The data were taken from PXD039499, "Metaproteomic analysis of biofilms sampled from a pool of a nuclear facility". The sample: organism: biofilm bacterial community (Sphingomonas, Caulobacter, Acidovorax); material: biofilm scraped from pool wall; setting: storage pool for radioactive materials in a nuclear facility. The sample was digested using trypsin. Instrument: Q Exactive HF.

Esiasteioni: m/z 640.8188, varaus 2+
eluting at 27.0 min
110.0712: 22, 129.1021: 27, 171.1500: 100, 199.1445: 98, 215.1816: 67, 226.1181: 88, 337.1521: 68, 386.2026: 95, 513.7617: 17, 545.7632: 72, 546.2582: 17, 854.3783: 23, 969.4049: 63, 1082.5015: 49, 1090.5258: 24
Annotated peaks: 854.3783 [y8], 969.4049 [y9 +D], 1082.5015 [y10 +I], 199.1445 [b2 +VV], 129.1021 [y1-H2O], 171.1500 [a2]
Peptide: VVIDC[+57.0215]ANGAAYK (0.90)
Modifications: carbamidomethylation on C5; Calculated mass: 1279.6231 Da; Precursor mass error: -0.0 ppm; Share of listed intensity explained: 43%; Backbone bonds with an ion: 3 of 11; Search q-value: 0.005